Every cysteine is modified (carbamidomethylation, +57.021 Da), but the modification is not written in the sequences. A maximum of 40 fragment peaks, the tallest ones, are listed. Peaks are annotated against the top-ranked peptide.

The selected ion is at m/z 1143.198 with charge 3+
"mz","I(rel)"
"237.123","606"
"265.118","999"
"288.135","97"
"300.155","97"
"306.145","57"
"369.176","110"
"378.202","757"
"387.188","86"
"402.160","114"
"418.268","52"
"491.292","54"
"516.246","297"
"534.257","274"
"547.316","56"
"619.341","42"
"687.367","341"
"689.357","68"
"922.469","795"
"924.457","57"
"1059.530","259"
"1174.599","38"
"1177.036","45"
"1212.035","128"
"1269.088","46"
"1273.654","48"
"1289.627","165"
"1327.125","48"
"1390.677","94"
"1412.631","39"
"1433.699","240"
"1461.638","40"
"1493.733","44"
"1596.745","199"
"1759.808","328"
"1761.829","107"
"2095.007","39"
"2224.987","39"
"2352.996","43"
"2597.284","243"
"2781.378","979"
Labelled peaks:
- 237.12: a2
- 265.12: b2
- 300.16: internal ADI
- 378.20: b3
- 402.16: internal NTAD
- 418.27: y4
- 491.29: b4
- 547.32: y5
- 689.36: b6-NH3
- 922.47: y8
- 1059.53: y9
- 1212.04: y20++
- 1273.65: y11
- 1433.70: y12
- 1596.75: y13
- 1759.81: y14
Call: TYLLNTADIAEGDYQYYCTLHPFMEGTLK - probable, 90%
Modifications: only the fixed ones; Chemical formula: C155H227N35O49S2; Share of listed intensity explained: 59%; Bonds covered: 12 of 28; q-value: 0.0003; Protein match: Putative blue (Type 1) copper domain protein (NVIE_003430, A0A060HCS4); Residues: 235-263; Protein's organism: Nitrososphaera viennensis; Neutral mass: 3426.572 Da

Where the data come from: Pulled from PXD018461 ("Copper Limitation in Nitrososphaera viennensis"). Sampled organism(s): Nitrososphaera viennensis EN76. Recorded for this sample: strain: EN76; material: cells; treatment: copper limitation (TETA chelator); time: 13 days; extract: TRIzol protein extract. Proteins were proteolysed with trypsin. The instrument used was Q Exactive Plus. These are deconvoluted peaks, so an ion of higher charge, the precursor included, can appear at its 1+ m/z.